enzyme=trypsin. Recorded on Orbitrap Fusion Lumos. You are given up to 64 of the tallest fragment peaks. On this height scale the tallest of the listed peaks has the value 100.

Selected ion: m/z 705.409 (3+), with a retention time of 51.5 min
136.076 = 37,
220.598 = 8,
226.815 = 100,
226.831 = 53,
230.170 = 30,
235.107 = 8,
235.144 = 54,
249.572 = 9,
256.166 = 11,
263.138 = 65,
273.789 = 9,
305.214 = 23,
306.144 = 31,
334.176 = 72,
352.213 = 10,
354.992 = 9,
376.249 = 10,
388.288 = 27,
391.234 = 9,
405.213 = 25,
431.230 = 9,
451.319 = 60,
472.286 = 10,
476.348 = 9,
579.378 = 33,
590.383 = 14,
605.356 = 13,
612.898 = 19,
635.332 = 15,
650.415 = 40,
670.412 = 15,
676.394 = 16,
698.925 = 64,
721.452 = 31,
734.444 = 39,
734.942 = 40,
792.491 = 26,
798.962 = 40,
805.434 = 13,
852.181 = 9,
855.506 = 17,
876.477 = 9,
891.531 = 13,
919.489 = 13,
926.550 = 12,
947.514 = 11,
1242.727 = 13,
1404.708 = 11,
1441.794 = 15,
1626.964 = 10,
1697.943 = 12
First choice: VYAAIEAGDK(+304.21)AAAQK(+304.21)
Chance of being right: 99%
Alternatives: none in contention
Mods: a TMTpro tag on K10 and a TMTpro tag on K15; Formula: C82[13C]14H158N20[15N]4O28; Matched intensity: 63%; Cleavages seen: 13 of 14; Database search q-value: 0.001
Peaks accounted for:
136.076 = 37 <immonium Y>,
220.598 = 8 <?>,
226.815 = 100 <?>,
226.831 = 53 <?>,
230.170 = 30 <?>,
235.107 = 8 <int. YA>,
235.144 = 54 <a2>,
249.572 = 9 <?>,
256.166 = 11 <int. AAI>,
263.138 = 65 <b2>,
273.789 = 9 <?>,
305.214 = 23 <intact tag>,
306.144 = 31 <int. YAA>,
334.176 = 72 <b3>,
352.213 = 10 <?>,
354.992 = 9 <?>,
376.249 = 10 <?>,
388.288 = 27 <?>,
391.234 = 9 <?>,
405.213 = 25 <b4>,
431.230 = 9 <?>,
451.319 = 60 <y1>,
472.286 = 10 <?>,
476.348 = 9 <?>,
579.378 = 33 <y2>,
590.383 = 14 <?>,
605.356 = 13 <int. GDK(+304.21)>,
612.898 = 19 <y6(2+)>,
635.332 = 15 <?>,
650.415 = 40 <y3>,
670.412 = 15 <y7(2+)>,
676.394 = 16 <int. AGDK(+304.21)>,
698.925 = 64 <y8(2+)>,
721.452 = 31 <y4>,
734.444 = 39 <y9(2+)>,
734.942 = 40 <y9(2+) 13C>,
792.491 = 26 <y5>,
798.962 = 40 <y10(2+)>,
805.434 = 13 <?>,
852.181 = 9 <?>,
855.506 = 17 <y11(2+)>,
876.477 = 9 <?>,
891.531 = 13 <?>,
919.489 = 13 <?>,
926.550 = 12 <y13(2+)>,
947.514 = 11 <?>,
1242.727 = 13 <?>,
1404.708 = 11 <?>,
1441.794 = 15 <?>,
1626.964 = 10 <?>,
1697.943 = 12 <?>